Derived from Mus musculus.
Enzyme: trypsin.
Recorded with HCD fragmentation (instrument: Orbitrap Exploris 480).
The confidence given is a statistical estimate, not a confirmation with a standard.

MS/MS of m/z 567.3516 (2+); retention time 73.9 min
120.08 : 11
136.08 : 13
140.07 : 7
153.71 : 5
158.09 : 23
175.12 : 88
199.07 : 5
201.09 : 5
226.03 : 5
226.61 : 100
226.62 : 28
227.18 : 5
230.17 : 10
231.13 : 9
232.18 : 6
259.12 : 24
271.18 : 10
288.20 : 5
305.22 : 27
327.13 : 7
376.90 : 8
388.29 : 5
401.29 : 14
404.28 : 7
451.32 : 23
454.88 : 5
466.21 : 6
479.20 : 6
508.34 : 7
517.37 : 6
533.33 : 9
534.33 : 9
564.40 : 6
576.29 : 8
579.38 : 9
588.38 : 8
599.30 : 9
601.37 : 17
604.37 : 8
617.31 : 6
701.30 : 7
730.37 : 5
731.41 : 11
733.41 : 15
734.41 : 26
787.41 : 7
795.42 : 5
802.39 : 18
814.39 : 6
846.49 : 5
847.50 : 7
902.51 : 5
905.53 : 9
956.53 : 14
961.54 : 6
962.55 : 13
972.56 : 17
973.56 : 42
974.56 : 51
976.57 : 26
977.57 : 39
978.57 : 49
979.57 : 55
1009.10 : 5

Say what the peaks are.
- y1, 175.12
- y2, 288.20
- y3, 401.29
- y5, 601.37
- b1, 404.28
- b2, 533.33
- b3, 604.37
- b4, 733.41
- b5, 846.49
- y1-NH3, 158.09
- y2-NH3, 271.18
- intact tag, 305.22

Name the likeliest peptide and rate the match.
[+304.2071]-VEAELLR
Certainty: firm
Runners-up: none

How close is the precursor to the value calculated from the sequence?
Theory gives m/z 567.3461; the error is then +9.7 ppm.

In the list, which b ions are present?
b1, b2, b3, b4 and b5.

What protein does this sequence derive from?
Low-density lipoprotein receptor-related protein 12 (Lrp12, Q8BUJ9), residues 536 to 542.

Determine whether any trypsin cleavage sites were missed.
No, none.